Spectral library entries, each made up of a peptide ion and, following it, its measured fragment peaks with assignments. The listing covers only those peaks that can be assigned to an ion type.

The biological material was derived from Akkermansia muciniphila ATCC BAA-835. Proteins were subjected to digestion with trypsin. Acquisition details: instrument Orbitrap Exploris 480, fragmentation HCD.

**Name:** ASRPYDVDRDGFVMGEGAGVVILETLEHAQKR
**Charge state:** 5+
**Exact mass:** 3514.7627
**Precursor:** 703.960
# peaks
102.055 ... 138 <Imm-E>
104.053 ... 222 <Imm-M>
159.076 ... 36 <b2>
175.119 ... 76 <y1>
185.164 ... 81 <internal VI-CO>
187.071 ... 129 <internal GE>
213.160 ... 57 <internal VI>
244.092 ... 85 <internal GEG>
256.165 ... 71 <internal GVV>
257.161 ... 53 <internal QK>
285.156 ... 42 <internal GAGV>
315.179 ... 36 <b3>
318.111 ... 44 <internal MGE>
431.273 ... 39 <y3>
491.774 ... 92 <y8 2+>
502.309 ... 75 <y4>
547.293 ... 41 <y9-H2O 2+>
556.297 ... 198 <y9 2+>
588.275 ... 36 <b10 2+>
612.838 ... 533 <y10 2+>
616.784 ... 44 <b11 2+>
618.275 ... 44 <b17 3+>
639.369 ... 125 <y5>
669.380 ... 645 <y11 2+>
690.320 ... 547 <b6>
700.561 ... 68 <prec-NH3 5+>
700.758 ... 87 <prec-NH3 5+ 13C>
700.958 ... 54 <prec-NH3 5+ 13C2>
718.914 ... 892 <y12 2+>
739.854 ... 1000 <b13 2+>
796.960 ... 616 <y14 2+>
805.374 ... 514 <b14 2+>
832.478 ... 126 <y15 2+>
833.883 ... 493 <b15 2+>
860.990 ... 408 <y16 2+>
881.498 ... 77 <y7>
898.409 ... 276 <b16 2+>
904.414 ... 53 <b8>
925.513 ... 61 <y17 2+>
926.917 ... 580 <b17 2+>
945.016 ... 37 <y18-H2O 2+>
954.022 ... 257 <y18 2+>
962.434 ... 139 <b18 2+>
982.550 ... 119 <y8>
990.948 ... 607 <b19 2+>
1019.537 ... 43 <y19 2+>
1040.486 ... 218 <b20 2+>
1090.024 ... 65 <b21 2+>
1111.585 ... 148 <y9>
1224.670 ... 123 <y10>
END
ID confidence: 0.99

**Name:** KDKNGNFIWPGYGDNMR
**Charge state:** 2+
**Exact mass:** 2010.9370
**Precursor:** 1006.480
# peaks
175.119 ... 59 <y1>
226.119 ... 31 <b2-H2O>
244.130 ... 38 <b2>
372.224 ... 60 <b3>
420.203 ... 167 <y3>
468.259 ... 44 <b4-H2O>
469.243 ... 32 <b4-NH3>
486.267 ... 34 <b4>
543.290 ... 34 <b5>
592.250 ... 67 <y5>
640.307 ... 29 <b6-NH3>
657.332 ... 79 <b6>
755.316 ... 32 <y6>
787.372 ... 44 <b7-NH3>
804.397 ... 103 <b7>
812.335 ... 78 <y7>
884.919 ... 105 <y15 2+>
889.490 ... 43 <a8>
892.354 ... 42 <y8-NH3>
900.458 ... 77 <b8-NH3>
909.389 ... 1000 <y8>
917.485 ... 231 <b8>
942.433 ... 41 <y16 2+>
997.969 ... 271 <prec-NH3 2+>
1075.570 ... 44 <a9>
1077.453 ... 27 <y9-H2O>
1078.442 ... 35 <y9-NH3>
1086.541 ... 84 <b9-NH3>
1095.469 ... 485 <y9>
1103.564 ... 341 <b9>
1208.553 ... 164 <y10>
1355.622 ... 83 <y11>
1469.656 ... 31 <y12>
1526.686 ... 76 <y13>
1640.739 ... 47 <y14>
END
ID confidence: 0.99

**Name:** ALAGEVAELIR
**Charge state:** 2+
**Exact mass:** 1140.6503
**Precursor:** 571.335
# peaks
102.055 ... 74 <Imm-E>
129.066 ... 45 <internal AG>
157.133 ... 657 <a2>
159.077 ... 99 <internal GE-CO>
171.113 ... 31 <internal VA>
175.119 ... 142 <y1>
185.128 ... 464 <b2>
187.071 ... 105 <internal GE>
215.139 ... 28 <internal EL-CO>
227.175 ... 26 <internal LI>
243.135 ... 33 <internal EL>
256.165 ... 64 <b3>
258.109 ... 98 <internal AGE>
271.176 ... 37 <y2-NH3>
286.140 ... 25 <internal GEV>
288.203 ... 37 <y2>
300.157 ... 24 <internal EVA>
313.187 ... 25 <b4>
357.175 ... 36 <internal AGEV>
384.261 ... 26 <y3-NH3>
401.287 ... 77 <y3>
442.230 ... 32 <b5>
530.330 ... 105 <y4>
601.366 ... 423 <y5>
700.435 ... 375 <y6>
829.477 ... 122 <y7>
886.500 ... 657 <y8>
957.536 ... 1000 <y9>
END
ID confidence: 0.99

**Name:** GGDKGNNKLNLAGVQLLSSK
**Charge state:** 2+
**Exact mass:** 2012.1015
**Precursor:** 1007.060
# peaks
129.102 ... 204 <y1-H2O>
147.113 ... 50 <y1>
234.144 ... 72 <y2>
321.177 ... 305 <y3>
340.161 ... 366 <b4-H2O>
434.261 ... 245 <y4>
529.233 ... 72 <b6>
547.345 ... 172 <y5>
643.278 ... 93 <b7>
658.382 ... 49 <y6-NH3>
675.403 ... 200 <y6>
733.889 ... 162 <b15 2+>
754.354 ... 138 <b8-NH3>
771.372 ... 169 <b8>
781.920 ... 55 <b16-NH3 2+>
790.432 ... 181 <b16 2+>
828.474 ... 99 <y16 2+>
831.495 ... 270 <y8>
846.977 ... 149 <b17 2+>
866.449 ... 87 <b9-H2O>
867.437 ... 73 <b9-NH3>
884.012 ... 54 <y17-NH3 2+>
884.463 ... 173 <b9>
890.488 ... 113 <b18 2+>
892.525 ... 431 <y17 2+>
902.530 ... 237 <y9>
934.010 ... 66 <b19 2+>
998.542 ... 1000 <prec-NH3 2+>
1015.615 ... 129 <y10>
1111.586 ... 160 <b11>
1129.656 ... 242 <y11>
1165.605 ... 48 <b12-NH3>
1182.622 ... 201 <b12>
1242.742 ... 222 <y12>
1338.713 ... 153 <b14>
1370.838 ... 73 <y13>
1466.777 ... 92 <b15>
1484.871 ... 48 <y14>
1579.853 ... 77 <b16>
1655.937 ... 65 <y16>
1692.950 ... 75 <b17>
END
ID confidence: 0.99

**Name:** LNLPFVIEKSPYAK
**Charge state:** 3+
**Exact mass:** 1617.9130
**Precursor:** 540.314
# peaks
102.055 ... 63 <Imm-E>
120.081 ... 184 <Imm-F>
129.102 ... 214 <y1-H2O>
130.086 ... 48 <y1-NH3>
147.113 ... 93 <y1>
183.149 ... 37 <internal LP-CO>
185.165 ... 97 <internal VI-CO>
200.139 ... 260 <a2>
211.108 ... 180 <b2-NH3>
211.143 ... 63 <internal LP>
213.160 ... 70 <internal VI>
217.133 ... 224 <internal PF-CO>
218.152 ... 65 <y2>
219.150 ... 49 <internal FV-CO>
228.134 ... 729 <b2>
245.128 ... 321 <internal PF>
247.143 ... 43 <internal FV>
341.221 ... 53 <b3>
344.197 ... 256 <internal PFV>
358.213 ... 43 <internal LPF>
426.911 ... 38 <y11 3+>
457.281 ... 85 <internal LPFV>
468.267 ... 48 <y8 2+>
478.265 ... 196 <y4>
517.797 ... 136 <y9 2+>
565.297 ... 176 <y5>
591.331 ... 193 <y10 2+>
639.858 ... 1000 <y11 2+>
693.394 ... 161 <y6>
696.399 ... 198 <y12 2+>
744.908 ... 117 <y13-NH3 2+>
753.421 ... 61 <y13 2+>
804.426 ... 36 <y7-H2O>
822.436 ... 319 <y7>
935.519 ... 465 <y8>
1034.587 ... 300 <y9>
1181.656 ... 140 <y10>
1278.706 ... 116 <y11>
END
ID confidence: 0.99